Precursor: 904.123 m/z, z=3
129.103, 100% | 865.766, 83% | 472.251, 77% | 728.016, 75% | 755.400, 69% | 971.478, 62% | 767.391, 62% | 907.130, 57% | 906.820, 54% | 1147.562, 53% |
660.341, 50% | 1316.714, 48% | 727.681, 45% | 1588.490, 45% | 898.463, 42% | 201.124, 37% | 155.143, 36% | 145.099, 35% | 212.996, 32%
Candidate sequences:
* ISRDPSVKGYTDVDQMMKELLADV	0.90
Monoisotopic mass: 2709.3354 Da
From protein: RelB antitoxin (DEACI_0183, A0A8S0XUL9)
Position in protein: 72-95
Species: Acididesulfobacillus acetoxydans
Order not shown by the fragments: I1-S2, R3-D4, P5-V7, K8-D12, V13-D14, Q15-L20, L21-V24
Fragment assignments: 201.124: b2, 472.251: b4, 755.400: b7, 660.341: b12²⁺, 767.391: b14²⁺, 1147.562: b20²⁺

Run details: Species: Acididesulfobacillus acetoxydans. Digestion of the proteins employed trypsin. Peptides were fragmented with HCD and the spectra were recorded on Orbitrap Exploris 480.